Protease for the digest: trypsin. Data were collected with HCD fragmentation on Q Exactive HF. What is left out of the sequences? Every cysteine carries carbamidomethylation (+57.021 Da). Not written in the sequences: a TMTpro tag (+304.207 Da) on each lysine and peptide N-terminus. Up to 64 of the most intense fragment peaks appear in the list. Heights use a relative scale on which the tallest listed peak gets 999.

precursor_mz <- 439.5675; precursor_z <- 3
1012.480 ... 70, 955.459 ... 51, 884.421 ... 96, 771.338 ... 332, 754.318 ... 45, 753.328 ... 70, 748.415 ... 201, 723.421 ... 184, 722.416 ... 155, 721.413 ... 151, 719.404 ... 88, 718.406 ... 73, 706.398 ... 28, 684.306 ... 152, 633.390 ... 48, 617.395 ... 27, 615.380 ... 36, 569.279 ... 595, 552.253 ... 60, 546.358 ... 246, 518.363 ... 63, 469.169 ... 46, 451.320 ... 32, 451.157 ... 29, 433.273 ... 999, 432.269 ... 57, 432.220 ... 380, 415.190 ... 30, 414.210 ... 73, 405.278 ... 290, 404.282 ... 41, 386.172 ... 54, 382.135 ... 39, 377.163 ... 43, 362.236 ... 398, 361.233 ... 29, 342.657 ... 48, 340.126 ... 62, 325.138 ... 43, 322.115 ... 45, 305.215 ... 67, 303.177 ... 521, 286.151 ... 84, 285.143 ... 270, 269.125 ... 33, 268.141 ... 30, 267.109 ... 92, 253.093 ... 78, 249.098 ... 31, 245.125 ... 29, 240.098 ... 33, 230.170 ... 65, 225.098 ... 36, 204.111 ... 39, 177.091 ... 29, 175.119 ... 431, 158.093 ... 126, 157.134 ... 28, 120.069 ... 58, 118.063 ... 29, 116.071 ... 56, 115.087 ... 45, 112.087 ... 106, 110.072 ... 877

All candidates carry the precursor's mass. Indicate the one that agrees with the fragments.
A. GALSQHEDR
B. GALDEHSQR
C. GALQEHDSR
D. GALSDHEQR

(D)
b and y ions matched to peaks: 11 for A, 9 for B, 8 for C and 16 for D.

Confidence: 99%
Interpreted peaks: 110.072: imm(H) | 112.087: imm(R-NH3) | 158.093: y1-NH3 | 175.119: y1 | 225.098: int(DH-CO) | 249.098: int(HE-H2O) | 253.093: int(DH) | 267.109: int(HE) | 285.143: y4++ | 286.151: y2-NH3 | 303.177: y2 | 305.215: whole tag | 322.115: int(SDH-H2O) | 340.126: int(SDH) | 342.657: y5++ | 362.236: b1 | 382.135: int(DHE) | 386.172: y6++ | 405.278: a2 | 414.210: y3-H2O | 415.190: y3-NH3 | 432.220: y3 | 433.273: b2 | 469.169: int(SDHE) | 518.363: a3 | 546.358: b3 | 552.253: y4-NH3 | 569.279: y4 | 615.380: b4-H2O | 633.390: b4 | 684.306: y5 | 748.415: b5 | 753.328: y6-H2O | 754.318: y6-NH3 | 771.338: y6 | 884.421: y7 | 955.459: y8